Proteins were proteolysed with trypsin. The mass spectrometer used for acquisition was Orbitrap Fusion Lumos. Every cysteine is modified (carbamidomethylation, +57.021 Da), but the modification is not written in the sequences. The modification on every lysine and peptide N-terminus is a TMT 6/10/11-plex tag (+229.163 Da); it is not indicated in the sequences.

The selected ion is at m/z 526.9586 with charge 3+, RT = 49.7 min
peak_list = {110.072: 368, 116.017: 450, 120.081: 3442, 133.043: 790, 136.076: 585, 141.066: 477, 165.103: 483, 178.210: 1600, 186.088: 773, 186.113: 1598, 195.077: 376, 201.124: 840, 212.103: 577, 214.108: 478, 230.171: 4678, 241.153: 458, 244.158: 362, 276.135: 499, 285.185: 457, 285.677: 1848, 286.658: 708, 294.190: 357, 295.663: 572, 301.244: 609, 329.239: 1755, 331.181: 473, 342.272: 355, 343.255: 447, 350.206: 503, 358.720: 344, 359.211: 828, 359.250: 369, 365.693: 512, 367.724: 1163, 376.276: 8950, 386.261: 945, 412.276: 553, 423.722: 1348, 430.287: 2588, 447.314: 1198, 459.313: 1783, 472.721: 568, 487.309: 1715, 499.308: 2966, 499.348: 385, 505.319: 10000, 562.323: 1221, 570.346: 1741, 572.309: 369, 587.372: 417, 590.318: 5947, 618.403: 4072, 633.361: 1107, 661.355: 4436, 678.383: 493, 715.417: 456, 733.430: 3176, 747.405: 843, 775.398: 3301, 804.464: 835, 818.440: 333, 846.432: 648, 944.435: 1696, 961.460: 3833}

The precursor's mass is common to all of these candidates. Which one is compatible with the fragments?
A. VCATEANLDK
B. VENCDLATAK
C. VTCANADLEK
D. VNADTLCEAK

C: VTCANADLEK. Series b and y, matched ions: 3 for A, 3 for B, 12 for C and 3 for D.

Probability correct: 0.99
Fragment assignments:
376.28: y1
505.32: y2
618.40: y3
733.43: y4
804.46: y5
329.24: b1
430.29: b2
590.32: b3
661.36: b4
775.40: b5
846.43: b6
961.46: b7
359.25: y1-NH3
487.31: y2-H2O
244.16: y2-H2O++
715.42: y4-H2O
412.28: b2-H2O
572.31: b3-H2O
944.44: b7-NH3
301.24: a1
562.32: a3
633.36: a4
747.41: a5
818.44: a6
186.09: internal AN
133.04: imm(C(cam))
230.17: intact tag